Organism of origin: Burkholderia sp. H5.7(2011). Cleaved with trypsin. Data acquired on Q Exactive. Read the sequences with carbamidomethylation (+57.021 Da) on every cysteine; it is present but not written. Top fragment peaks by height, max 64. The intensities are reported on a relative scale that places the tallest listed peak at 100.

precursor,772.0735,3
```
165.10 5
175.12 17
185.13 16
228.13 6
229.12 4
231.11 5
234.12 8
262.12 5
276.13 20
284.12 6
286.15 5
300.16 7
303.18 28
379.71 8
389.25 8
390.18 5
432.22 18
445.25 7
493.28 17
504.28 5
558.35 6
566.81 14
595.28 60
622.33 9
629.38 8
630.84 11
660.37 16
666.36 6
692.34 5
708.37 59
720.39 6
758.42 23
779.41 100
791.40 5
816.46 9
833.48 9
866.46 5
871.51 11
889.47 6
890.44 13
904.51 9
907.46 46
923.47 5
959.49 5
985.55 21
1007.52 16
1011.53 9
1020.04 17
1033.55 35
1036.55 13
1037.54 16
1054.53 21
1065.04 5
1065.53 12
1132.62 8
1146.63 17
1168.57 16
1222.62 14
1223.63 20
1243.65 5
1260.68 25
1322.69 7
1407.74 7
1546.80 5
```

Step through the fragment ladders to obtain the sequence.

The 3+ precursor ion, m/z 772.0735, has neutral mass 2313.199 Da.

From a start of water plus a proton (19.018), the y ions read from the C-terminal end:
y1 175.12: +156.10 = R
y2 303.18: +128.06 = Q
y3 432.22: +129.04 = E
y4 595.28: +163.06 = Y
y5 708.37: +113.09 = L/I
y6 779.41: +71.04 = A
y7 907.46: +128.05 = Q
y8 1054.53: +147.07 = F
y9 1168.57: +114.04 = N
MH+ exceeds the last y ion by 1145.64, corresponding to a gap (residues unknown)

b ladder, starting at 1.007 for a proton, read from the N-terminus:
b ion 276.13: +275.12 = tentatively F + Q, or K + M(+15.99), order unknown
b ion 720.39: +444.26 = a gap (residues unknown)
b ion 833.48: +113.09 = L/I
b ion 904.51: +71.03 = A
b ion 1033.55: +129.04 = E
b ion 1146.63: +113.08 = L/I
b ion 1260.68: +114.05 = N
b ion 1407.74: +147.06 = F

So far the sequence reads <gap 275.12><gap 444.26>LAELNFQALYEQR, with masses in place of the unread parts. L = Leu or Ile.

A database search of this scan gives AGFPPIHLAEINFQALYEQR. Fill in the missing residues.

275.12: AGF, 275.127 by calculation
444.26: PPIH, 444.249 by calculation
Its calculated mass is 2313.191 Da, and the precursor gives 2313.199.

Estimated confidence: confident
Fragment ions: 175.12 [y1] | 185.13 [LA internal] | 228.13 [IN internal] | 234.12 [NF-CO internal] | 262.12 [NF internal] | 276.13 [b3] | 286.15 [y2-NH3] | 303.18 [y2] | 390.18 [NFQ internal] | 432.22 [y3] | 595.28 [y4] | 622.33 [b12-NH3^2] | 629.38 [PPIHLA internal] | 630.84 [b12^2] | 708.37 [y5] | 720.39 [b7] | 779.41 [y6] | 833.48 [b8] | 890.44 [y7-NH3] | 904.51 [b9] | 907.46 [y7] | 1011.53 [y17-NH3^2] | 1020.04 [y17^2] | 1033.55 [b10] | 1054.53 [y8] | 1146.63 [b11] | 1168.57 [y9] | 1243.65 [b12-NH3] | 1260.68 [b12] | 1407.74 [b13]